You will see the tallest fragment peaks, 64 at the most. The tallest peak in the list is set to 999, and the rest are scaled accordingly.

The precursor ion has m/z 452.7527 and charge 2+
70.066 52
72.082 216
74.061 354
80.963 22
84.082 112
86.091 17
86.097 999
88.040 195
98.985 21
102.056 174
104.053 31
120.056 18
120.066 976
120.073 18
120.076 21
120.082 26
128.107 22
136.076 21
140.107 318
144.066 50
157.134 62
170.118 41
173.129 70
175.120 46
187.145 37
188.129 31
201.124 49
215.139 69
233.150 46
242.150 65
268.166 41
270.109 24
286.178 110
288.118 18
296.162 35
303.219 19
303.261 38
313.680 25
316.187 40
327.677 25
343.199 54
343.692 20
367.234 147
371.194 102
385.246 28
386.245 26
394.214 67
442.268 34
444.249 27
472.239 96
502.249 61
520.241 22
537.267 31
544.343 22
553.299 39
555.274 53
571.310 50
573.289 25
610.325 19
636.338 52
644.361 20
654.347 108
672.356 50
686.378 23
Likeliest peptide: VTK(+56.03)GETLT
Match probability: 0.90
Mods: propionylation on K3; Error: -0.5 ppm; Matched intensity: 73%; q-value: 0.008; Protein match: Protein BRICK1 (BRK1, Q8WUW1); Protein positions: 68-75; Residues whose order the peaks leave open: V1-T2
Peaks accounted for:
86.097 L/I immonium
120.066 y1+
74.061 T immonium
72.082 V immonium
102.056 y1-H2O+
367.234 b3-H2O+
286.178 int TK(+56.03)
654.347 b6-H2O+
371.194 int K(+56.03)GE
472.239 int TK(+56.03)GE
173.129 a2+
215.139 y2-H2O+
394.214 y7-H2O++
242.150 int K(+56.03)G
502.249 y5-H2O+
343.199 int TK(+56.03)G
672.356 b6+
571.310 b5+
201.124 b2+
233.150 y2+
268.166 int TK(+56.03)-H2O
316.187 y3-H2O+
553.299 b5-H2O+
442.268 b4+
385.246 b3+
327.677 b6-H2O++
270.109 int GET-H2O
686.378 y6-H2O+
343.692 y6-H2O++
644.361 a6+
288.118 int GET

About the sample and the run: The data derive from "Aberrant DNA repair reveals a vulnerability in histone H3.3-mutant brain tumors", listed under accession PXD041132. The sample comes from Homo sapiens. Recorded for this sample: strain: U2OS; material: cells (histone gel bands from total extract). The peptides result from digestion with trypsin. Note that the data were acquired on Q Exactive HF with HCD fragmentation.